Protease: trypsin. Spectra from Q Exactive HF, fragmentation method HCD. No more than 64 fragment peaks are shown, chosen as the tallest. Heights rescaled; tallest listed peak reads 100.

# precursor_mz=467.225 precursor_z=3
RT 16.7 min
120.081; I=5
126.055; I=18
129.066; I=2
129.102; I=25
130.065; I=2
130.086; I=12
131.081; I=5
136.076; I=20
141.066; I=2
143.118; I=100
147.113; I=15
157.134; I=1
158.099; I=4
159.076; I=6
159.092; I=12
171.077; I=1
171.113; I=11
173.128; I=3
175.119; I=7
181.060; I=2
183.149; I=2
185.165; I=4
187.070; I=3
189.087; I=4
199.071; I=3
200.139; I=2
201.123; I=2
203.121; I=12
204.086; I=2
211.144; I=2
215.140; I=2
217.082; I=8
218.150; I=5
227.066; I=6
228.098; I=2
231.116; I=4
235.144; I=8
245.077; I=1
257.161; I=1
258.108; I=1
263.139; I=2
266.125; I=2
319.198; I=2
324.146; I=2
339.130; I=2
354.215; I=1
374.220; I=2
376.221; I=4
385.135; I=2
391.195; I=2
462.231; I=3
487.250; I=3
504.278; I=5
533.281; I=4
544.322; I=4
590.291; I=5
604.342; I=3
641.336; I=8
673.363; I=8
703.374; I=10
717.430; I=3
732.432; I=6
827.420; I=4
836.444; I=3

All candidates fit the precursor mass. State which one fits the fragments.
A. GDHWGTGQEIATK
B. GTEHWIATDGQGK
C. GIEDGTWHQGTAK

Answer: C

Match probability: 99%
Annotated peaks:
ion	m/z
y1	147.113
y2	218.150
y3	319.198
y4	376.221
y5	504.278
y6	641.336
y7	827.420
b2	171.113
y1-18	129.102
y1-17	130.086
y2-18	200.139
y2-17	201.123
y5-17	487.250
a2	143.118
internal-GT-28	131.081
internal-GT-18	141.066
internal-GT	159.076
internal-ED-28	217.082
internal-ED-18	227.066
internal-ED	245.077
internal-HQ	266.125
internal-WH	324.146
imm W	159.092